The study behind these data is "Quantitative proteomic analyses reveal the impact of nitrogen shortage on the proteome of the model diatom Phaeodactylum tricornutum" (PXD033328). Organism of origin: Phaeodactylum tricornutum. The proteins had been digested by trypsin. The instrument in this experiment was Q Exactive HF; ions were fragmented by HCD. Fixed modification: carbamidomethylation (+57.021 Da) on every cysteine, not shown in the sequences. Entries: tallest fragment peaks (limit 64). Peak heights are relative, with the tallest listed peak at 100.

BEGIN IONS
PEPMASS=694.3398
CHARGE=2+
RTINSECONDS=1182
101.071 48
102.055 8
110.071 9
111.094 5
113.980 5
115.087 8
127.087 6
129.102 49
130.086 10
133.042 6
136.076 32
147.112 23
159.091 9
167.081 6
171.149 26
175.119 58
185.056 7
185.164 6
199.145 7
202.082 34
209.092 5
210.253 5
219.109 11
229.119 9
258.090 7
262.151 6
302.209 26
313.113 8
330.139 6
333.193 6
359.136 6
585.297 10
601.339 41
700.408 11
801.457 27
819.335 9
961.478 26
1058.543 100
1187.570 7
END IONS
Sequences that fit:
1) SNQPCTVANLQR [99%]
Mods: only the fixed ones; Calculated mass: 1386.6674 Da; Cleavages seen: 7 of 11; From protein: Transaldolase (PTTT1_LOCUS9817, A0A8J9SGQ8); Location: 71-82; Taxon: Phaeodactylum tricornutum; Observed mass: 1386.665 Da
Annotation: 101.071 imm(Q) | 133.042 imm(C(cam)) | 175.119 y1 | 185.056 b2-NH3 | 202.082 b2 | 258.090 int PC | 313.113 b3-NH3 | 330.139 b3 | 359.136 int PCT | 585.297 y10-NH3²⁺ | 601.339 y5 | 700.408 y6 | 801.457 y7 | 961.478 y8 | 1058.543 y9